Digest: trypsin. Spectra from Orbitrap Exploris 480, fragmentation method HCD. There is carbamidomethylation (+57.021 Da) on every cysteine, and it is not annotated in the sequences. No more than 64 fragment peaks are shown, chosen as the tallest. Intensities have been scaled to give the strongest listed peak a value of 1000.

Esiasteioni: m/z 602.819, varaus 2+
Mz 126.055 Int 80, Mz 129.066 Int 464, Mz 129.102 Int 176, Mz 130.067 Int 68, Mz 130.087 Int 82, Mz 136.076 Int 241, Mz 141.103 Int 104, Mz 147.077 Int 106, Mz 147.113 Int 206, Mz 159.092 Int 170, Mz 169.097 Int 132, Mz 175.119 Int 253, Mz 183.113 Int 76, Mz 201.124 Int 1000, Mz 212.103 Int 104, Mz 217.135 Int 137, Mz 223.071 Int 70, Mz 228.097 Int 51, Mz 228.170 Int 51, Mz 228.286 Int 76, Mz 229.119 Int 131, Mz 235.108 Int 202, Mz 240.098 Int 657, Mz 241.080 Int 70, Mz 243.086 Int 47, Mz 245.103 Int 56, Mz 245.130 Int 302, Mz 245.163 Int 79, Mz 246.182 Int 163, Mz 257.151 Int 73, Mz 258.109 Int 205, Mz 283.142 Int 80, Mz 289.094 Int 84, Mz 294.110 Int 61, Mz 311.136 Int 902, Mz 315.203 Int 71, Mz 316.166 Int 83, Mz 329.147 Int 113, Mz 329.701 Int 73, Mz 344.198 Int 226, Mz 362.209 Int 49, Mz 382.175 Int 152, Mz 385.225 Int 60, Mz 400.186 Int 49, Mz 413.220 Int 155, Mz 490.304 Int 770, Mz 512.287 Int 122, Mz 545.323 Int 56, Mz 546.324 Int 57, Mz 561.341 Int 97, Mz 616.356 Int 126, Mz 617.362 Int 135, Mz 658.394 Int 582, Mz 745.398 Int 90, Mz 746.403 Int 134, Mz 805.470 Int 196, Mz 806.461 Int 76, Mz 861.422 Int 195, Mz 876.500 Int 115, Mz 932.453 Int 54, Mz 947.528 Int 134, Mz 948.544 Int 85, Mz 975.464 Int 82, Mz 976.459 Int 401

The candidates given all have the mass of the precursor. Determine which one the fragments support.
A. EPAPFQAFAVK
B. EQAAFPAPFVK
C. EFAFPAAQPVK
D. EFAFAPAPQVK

B - EQAAFPAPFVK. Matched b and y ions: 2 for A, 11 for B, 2 for C and 2 for D.

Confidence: high
Matched peaks: y1+ = 147.113, y2+ = 246.182, y4+ = 490.304, y5+ = 561.341, y6+ = 658.394, y6++ = 329.701, y7+ = 805.470, y8+ = 876.500, b2+ = 258.109, b3+ = 329.147, b4+ = 400.186, y1-H2O+ = 129.102, y1-NH3+ = 130.087, y2-H2O+ = 228.170, b2-H2O+ = 240.098, b2-NH3+ = 241.080, b3-H2O+ = 311.136, b4-H2O+ = 382.175, int. PA-CO = 141.103, int. PA = 169.097, int. FP-CO = 217.135, int. FP = 245.130, int. AFP = 316.166, int. PFV = 344.198, int. FPAP = 413.220, int. PAPFV = 512.287